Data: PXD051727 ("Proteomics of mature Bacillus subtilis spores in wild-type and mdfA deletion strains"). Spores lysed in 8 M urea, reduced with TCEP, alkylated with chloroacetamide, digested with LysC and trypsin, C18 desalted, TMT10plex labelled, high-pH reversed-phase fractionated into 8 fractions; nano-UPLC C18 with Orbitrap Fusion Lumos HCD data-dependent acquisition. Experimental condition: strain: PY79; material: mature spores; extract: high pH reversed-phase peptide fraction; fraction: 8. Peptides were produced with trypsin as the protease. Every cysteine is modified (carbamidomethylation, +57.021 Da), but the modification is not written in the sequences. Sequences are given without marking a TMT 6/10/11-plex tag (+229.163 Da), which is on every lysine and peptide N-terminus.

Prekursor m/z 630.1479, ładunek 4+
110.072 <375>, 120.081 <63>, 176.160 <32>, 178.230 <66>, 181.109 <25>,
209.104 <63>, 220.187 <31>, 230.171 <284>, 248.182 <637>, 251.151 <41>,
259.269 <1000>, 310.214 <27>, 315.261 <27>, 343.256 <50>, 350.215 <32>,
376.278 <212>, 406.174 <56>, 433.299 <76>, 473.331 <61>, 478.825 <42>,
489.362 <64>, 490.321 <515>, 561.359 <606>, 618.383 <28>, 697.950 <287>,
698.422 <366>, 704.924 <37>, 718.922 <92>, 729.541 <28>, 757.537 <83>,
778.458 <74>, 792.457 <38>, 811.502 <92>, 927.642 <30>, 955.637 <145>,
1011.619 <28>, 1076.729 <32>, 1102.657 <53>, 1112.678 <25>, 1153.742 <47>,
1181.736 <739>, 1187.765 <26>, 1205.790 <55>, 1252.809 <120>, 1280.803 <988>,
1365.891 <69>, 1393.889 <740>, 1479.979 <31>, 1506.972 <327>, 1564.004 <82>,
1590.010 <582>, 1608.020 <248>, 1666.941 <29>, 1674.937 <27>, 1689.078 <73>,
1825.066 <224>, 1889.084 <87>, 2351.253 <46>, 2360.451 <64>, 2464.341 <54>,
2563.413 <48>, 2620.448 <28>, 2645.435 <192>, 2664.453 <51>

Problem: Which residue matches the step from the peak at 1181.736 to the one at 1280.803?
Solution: For a gap of 99.067, the match is valine (V), with residue mass 99.068.

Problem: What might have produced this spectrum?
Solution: LGKPTPEVILTVLHAGGK, secure, 99%

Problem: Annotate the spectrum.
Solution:
* 376.278 = y1
* 433.299 = y2
* 490.321 = y3
* 561.359 = y4
* 698.422 = y5
* 811.502 = y6
* 1011.619 = y8
* 343.256 = b1
* 757.537 = b3
* 955.637 = b5
* 1181.736 = b7
* 1280.803 = b8
* 1393.889 = b9
* 1506.972 = b10
* 1608.020 = b11
* 1590.010 = b11-H2O
* 1689.078 = b12-H2O
* 315.261 = a1
* 729.541 = a3
* 927.642 = a5
* 1153.742 = a7
* 1252.809 = a8
* 1365.891 = a9
* 181.109 = internal HA-CO
* 209.104 = internal HA
* 251.151 = internal LH
* 110.072 = imm H
* 230.171 = cleaved tag

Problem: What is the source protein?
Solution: DNA topoisomerase 4 subunit B (parE, Q59192), residues 88 to 105.

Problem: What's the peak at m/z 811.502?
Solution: The peak at m/z 811.502 is the ion y6, which here means the last 6 residues (LHAGGK), charge 1+.

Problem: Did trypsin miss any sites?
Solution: No, none.